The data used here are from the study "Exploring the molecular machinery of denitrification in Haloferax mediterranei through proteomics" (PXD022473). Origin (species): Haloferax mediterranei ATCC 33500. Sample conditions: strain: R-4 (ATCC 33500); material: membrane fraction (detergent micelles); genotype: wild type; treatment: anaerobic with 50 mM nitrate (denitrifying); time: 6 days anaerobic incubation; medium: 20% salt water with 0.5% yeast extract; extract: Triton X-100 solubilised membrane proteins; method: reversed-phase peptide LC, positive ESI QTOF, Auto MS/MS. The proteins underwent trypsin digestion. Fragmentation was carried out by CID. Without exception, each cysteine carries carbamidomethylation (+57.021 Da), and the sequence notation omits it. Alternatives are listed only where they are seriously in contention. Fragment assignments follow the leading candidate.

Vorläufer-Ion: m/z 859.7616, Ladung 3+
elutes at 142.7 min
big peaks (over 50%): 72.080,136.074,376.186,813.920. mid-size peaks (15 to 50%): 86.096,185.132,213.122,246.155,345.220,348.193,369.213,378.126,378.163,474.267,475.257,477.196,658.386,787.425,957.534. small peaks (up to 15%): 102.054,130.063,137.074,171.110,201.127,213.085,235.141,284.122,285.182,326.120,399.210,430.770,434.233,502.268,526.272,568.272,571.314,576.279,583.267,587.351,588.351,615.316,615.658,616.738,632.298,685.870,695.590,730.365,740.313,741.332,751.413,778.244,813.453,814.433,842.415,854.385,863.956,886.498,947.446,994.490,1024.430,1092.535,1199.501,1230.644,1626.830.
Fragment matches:
| m/z | ion |
|---|---|
| 246.155 | y2 +AR |
| 345.220 | y3 +V |
| 474.267 | y4 +E |
| 587.351 | y5 +L |
| 658.386 | y6 +A |
| 787.425 | y7 +E |
| 886.498 | y8 +V |
| 957.534 | y9 +A |
| 1230.644 | y12 +ADS |
| 1626.830 | y16 |
| 813.920 | y16^2 |
| 994.490 | y19^2 +FDV |
| 213.122 | b2 +(+42.01)-AV |
| 376.186 | b3 +Y |
| 475.257 | b4 +V |
| 1092.535 | y21-H2O^2 |
| 348.193 | a3 |
| 284.122 | int. PAD |
| 378.126 | int. DFD |
| 378.163 | int. YVD |
| 477.196 | int. VDFD |
| 583.267 | int. PADLAD |
| 72.080 | Imm-V |
| 86.096 | Imm-L/I |
| 102.054 | Imm-E |
| 136.074 | Imm-Y |
Candidate peptides:
1. (+42.01)-AVYVDFDVPADLADSAVEALEVAR	99%
Error: -0.6 ppm | Backbone bonds with an ion: 14 of 23